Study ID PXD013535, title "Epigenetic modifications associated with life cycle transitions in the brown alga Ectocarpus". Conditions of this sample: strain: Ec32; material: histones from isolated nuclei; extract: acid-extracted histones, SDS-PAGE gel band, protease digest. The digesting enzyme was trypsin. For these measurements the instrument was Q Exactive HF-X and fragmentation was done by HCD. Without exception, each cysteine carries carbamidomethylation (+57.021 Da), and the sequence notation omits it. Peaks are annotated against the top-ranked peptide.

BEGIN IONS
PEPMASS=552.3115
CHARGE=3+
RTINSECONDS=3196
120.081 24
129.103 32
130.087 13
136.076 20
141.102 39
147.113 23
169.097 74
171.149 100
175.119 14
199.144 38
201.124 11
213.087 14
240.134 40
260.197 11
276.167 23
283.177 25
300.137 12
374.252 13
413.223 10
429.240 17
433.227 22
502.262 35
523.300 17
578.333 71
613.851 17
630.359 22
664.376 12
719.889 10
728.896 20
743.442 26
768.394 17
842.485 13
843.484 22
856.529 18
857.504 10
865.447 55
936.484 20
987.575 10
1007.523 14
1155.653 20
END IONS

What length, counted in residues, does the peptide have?
A total of 15 residues.

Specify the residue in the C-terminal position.
It is arginine (R).

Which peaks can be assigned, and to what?
141.102: int AP-CO | 169.097: int AP | 171.149: a2 | 175.119: y1 | 199.144: b2 | 240.134: int APA | 276.167: y2 | 300.137: int PAM | 413.223: int PAML | 429.240: b4 | 502.262: y4 | 578.333: y10^2+ | 613.851: y11^2+ | 630.359: y5 | 664.376: y12^2+ | 719.889: y13-H2O^2+ | 728.896: y13^2+ | 743.442: y6 | 856.529: y7 | 987.575: y8 | 1155.653: y10

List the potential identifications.
VVETAPAMLLKPETR (99%)